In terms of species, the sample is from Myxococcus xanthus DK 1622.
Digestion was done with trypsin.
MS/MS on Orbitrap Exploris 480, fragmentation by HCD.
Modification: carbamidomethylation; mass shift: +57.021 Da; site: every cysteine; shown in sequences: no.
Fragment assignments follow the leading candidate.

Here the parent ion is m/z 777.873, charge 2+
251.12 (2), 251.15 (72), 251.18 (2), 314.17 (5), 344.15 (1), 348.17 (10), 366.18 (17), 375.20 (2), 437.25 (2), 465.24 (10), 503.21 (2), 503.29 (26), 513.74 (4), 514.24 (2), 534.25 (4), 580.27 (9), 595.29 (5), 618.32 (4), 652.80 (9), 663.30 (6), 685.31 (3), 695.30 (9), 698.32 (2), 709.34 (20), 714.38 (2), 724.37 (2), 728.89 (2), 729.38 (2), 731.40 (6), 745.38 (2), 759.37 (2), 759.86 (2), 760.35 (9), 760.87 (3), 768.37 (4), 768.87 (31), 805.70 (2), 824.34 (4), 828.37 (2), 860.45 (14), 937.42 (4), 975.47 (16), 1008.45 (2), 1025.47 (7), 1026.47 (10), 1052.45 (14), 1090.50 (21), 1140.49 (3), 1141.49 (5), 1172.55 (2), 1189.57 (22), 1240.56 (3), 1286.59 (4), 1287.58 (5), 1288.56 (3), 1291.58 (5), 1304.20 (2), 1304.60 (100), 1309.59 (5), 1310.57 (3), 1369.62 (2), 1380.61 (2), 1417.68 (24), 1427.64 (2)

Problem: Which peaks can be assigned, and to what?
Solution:
1304.60  y11
251.15  b2
768.87  precursor-H2O++
503.29  y4
1417.68  y12
1189.57  y10
1090.50  y9
709.34  y12++
366.18  b3
975.47  y8
1052.45  b9
860.45  y7
465.24  b4
348.17  b3-H2O
652.80  y11++
695.30  b6
580.27  b5
731.40  y6
1309.59  b11
1291.58  b11-H2O
1287.58  y11-NH3
595.29  y10++
824.34  b7
618.32  y5
937.42  b8
1286.59  y11-H2O
375.20  y3
1380.61  b12
437.25  a4
714.38  y6-NH3
1172.55  y10-NH3

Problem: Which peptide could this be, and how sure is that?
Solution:
1. HLDVDDEIDKEAR (high)

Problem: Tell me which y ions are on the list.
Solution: y3, y4, y5, y6, y7, y8, y9, y10, y11 and y12.

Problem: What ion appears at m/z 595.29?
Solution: The signal at m/z 595.29 corresponds to y10++, namely the last 10 residues (VDDEIDKEAR), charge 2+.

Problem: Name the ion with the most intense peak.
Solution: The signal at m/z 1304.60 is annotated y11: the last 11 residues (DVDDEIDKEAR), charge 1+.

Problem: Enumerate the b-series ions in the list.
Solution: b2, b3, b4, b5, b6, b7, b8, b9, b11 and b12.